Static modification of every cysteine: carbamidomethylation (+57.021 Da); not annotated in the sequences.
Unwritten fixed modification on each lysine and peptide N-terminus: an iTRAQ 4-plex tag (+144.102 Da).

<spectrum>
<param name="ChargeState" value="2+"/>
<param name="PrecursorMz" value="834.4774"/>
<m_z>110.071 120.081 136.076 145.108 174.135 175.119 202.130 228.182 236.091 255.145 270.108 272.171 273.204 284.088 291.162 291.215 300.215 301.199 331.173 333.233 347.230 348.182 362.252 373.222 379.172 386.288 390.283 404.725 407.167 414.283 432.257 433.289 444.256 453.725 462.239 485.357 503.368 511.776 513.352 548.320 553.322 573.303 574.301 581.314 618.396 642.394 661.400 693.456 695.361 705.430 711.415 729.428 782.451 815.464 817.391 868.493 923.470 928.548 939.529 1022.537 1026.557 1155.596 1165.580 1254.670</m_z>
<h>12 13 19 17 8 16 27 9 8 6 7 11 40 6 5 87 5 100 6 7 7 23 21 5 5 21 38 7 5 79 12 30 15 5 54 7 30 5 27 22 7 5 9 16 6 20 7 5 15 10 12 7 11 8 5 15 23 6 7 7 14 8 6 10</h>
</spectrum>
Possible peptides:
1. GVIVESAYSDIVK	secure, 99%
Modified residues: only the fixed ones
Molecular formula: C70[13C]6H126N16[15N]2O23
Source protein: Serine/threonine-protein phosphatase 2A 56 kDa regulatory subunit alpha isoform (Ppp2r5a, Q6PD03)
Protein positions: 113-125
Species: Mus musculus
Assigned peaks: Y immonium 136.076; whole tag 145.108; a(1) 174.135; b(1) 202.130; a(2) 273.204; y(1) 291.215; b(2) 301.199; a(3) 386.288; y(2) 390.283; b(3) 414.283; y(3)-18 485.357; y(3) 503.368; b(4) 513.352; y(4) 618.396; b(5) 642.394; y(5) 705.430; b(6)-18 711.415; b(6) 729.428; b(7)-18 782.451; y(6) 868.493; y(7) 939.529; y(8) 1026.557; y(9) 1155.596; b(10) 1165.580; y(10) 1254.670

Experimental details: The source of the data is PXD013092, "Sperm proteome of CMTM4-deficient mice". Derived from Mus musculus. The sample: material: sperm; itraq mix: Cmtm4 knockout and wild type. Peptides were produced with trypsin as the protease. MS instrument: Q Exactive.